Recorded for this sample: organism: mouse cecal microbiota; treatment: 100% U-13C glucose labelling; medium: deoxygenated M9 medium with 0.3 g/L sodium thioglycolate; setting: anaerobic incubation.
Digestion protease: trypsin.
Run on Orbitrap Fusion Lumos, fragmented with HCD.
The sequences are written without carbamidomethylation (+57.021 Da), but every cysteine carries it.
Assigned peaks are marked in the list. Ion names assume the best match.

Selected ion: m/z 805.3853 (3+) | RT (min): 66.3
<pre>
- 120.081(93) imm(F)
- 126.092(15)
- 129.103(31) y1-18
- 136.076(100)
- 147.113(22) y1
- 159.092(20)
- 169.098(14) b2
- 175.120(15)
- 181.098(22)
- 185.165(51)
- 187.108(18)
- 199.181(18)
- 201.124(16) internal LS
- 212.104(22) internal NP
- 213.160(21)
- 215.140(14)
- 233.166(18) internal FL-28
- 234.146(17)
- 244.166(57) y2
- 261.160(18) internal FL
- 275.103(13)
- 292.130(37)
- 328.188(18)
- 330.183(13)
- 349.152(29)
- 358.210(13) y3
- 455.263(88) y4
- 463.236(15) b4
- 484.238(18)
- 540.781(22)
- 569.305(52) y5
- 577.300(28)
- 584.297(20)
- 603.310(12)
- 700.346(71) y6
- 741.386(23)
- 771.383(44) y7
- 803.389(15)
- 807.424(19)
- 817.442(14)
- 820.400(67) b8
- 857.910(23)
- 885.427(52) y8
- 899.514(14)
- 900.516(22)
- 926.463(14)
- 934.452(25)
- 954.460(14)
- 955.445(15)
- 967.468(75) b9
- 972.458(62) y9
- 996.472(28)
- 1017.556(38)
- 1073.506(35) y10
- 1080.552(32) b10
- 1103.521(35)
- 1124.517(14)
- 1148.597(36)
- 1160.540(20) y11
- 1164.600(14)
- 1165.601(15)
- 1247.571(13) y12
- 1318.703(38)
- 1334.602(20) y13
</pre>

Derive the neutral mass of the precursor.
With 1.00728 as the proton mass, (m/z − 1.00728) × 3 = 2413.134 Da.

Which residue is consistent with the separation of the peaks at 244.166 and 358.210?
Measured gap 114.044 versus residue mass 114.043: a match to asparagine (N).

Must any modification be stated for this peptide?
No, none to report.

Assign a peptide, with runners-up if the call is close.
APFFSNGVFLSSSTSNAMNPNPK (very strong)
Probably mixed in: YQGLMSLQDALGVSK (2+, m/z 805.42): y2 234.146, b2 292.130, b3 349.152, y8 817.442, y10 1017.556, y11 1148.597, y13 1318.703